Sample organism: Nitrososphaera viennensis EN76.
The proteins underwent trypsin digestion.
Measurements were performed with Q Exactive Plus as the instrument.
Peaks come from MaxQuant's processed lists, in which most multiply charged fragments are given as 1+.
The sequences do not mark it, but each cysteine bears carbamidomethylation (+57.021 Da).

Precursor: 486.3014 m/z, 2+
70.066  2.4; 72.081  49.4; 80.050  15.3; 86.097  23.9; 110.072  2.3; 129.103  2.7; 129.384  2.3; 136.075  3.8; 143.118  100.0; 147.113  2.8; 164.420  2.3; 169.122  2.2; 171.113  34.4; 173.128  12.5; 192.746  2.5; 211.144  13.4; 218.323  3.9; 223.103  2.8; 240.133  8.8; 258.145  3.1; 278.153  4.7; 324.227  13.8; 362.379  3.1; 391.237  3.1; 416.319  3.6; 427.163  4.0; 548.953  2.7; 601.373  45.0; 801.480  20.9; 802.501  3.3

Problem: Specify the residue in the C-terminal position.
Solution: Lysine (K)

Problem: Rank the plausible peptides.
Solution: AVSIPLLMK
Confidence: confident, 99%
Alternative assignments: -

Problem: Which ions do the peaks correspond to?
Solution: 147.113 is y1+ | 278.153 is y2+ | 391.237 is y3+ | 601.373 is y5+ | 171.113 is b2+ | 258.145 is b3+ | 129.103 is y1-H2O+ | 240.133 is b3-H2O+ | 143.118 is a2+ | 211.144 is int IP | 324.227 is int IPL | 70.066 is immonium P | 72.081 is immonium V | 86.097 is immonium L/I